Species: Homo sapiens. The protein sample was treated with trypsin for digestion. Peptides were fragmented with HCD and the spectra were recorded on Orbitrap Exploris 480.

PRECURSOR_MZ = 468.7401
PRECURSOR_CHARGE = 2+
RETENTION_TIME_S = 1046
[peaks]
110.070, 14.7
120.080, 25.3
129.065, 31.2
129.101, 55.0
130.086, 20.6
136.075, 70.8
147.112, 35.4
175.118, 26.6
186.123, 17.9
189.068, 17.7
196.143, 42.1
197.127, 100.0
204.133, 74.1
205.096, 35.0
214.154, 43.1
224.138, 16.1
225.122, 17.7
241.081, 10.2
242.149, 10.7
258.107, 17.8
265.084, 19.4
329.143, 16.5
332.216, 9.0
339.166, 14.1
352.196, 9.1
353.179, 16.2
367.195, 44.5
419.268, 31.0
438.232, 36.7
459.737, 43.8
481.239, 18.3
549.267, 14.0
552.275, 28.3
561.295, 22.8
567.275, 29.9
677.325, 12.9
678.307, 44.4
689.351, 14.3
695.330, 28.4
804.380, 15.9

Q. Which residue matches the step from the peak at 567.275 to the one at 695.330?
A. It works out to 128.055, which fits glutamine (Q) (residue mass 128.059).

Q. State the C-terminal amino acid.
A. Lysine (K)

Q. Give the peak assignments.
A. {"147.112": "y1", "204.133": "y2", "367.195": "y3", "438.232": "y4", "567.275": "y5", "695.330": "y6", "242.149": "b2", "129.101": "y1-18", "130.086": "y1-17", "186.123": "y2-18", "549.267": "y5-18", "677.325": "y6-18", "678.307": "y6-17", "339.166": "y6-18^2", "224.138": "b2-18", "225.122": "b2-17", "352.196": "b3-18", "353.179": "b3-17", "481.239": "b4-18", "552.275": "b5-18", "214.154": "a2", "459.737": "parent-18^2", "258.107": "internal-QE", "329.143": "internal-QEA", "136.075": "imm(Y)"}

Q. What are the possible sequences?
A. QIQEAYGK - 0.99

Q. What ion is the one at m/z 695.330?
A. m/z 695.330: y6, the last 6 residues (QEAYGK), charge 1+.

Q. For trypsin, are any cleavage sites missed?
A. Zero.

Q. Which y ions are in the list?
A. y1, y2, y3, y4, y5 and y6.